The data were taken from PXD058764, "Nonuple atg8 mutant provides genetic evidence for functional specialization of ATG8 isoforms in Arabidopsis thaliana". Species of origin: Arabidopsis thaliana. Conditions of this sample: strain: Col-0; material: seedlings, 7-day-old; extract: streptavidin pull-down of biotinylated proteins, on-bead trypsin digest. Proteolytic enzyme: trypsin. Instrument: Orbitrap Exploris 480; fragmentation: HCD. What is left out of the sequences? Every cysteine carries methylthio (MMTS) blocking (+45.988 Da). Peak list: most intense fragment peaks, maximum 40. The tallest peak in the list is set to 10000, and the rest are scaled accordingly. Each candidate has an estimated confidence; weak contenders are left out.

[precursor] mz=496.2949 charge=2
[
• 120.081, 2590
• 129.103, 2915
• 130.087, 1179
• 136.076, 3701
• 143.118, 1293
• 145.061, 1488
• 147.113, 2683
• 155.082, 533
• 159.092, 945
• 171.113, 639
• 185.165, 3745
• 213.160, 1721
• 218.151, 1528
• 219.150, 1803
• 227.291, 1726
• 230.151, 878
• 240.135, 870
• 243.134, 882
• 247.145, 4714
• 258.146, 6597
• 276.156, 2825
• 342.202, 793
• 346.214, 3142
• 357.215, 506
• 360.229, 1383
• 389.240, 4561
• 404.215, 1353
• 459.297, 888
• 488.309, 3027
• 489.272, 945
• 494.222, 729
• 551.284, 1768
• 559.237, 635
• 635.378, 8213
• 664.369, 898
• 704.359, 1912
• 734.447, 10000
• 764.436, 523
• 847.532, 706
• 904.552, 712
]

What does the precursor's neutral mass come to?
A neutral mass of 990.575 Da follows from (m/z − 1.00728) × 2.

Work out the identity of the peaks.
imm(F) 120.081
y1-H2O 129.103
y1-NH3 130.087
int GI-CO 143.118
b2 145.061
y1 147.113
int GI 171.113
int IV-CO 185.165
int IV 213.160
int VF-CO 219.150
a3 230.151
b3-H2O 240.135
int LE 243.134
int VF 247.145
b3 258.146
y2 276.156
int VLE 342.202
int VFV 346.214
b4 357.215
int IVF 360.229
y3 389.240
int IVFV 459.297
y4 488.309
int FVLE 489.272
y5 635.378
y6 734.447
y7 847.532
y8 904.552

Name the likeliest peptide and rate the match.
1) SGIVFVLEK	secure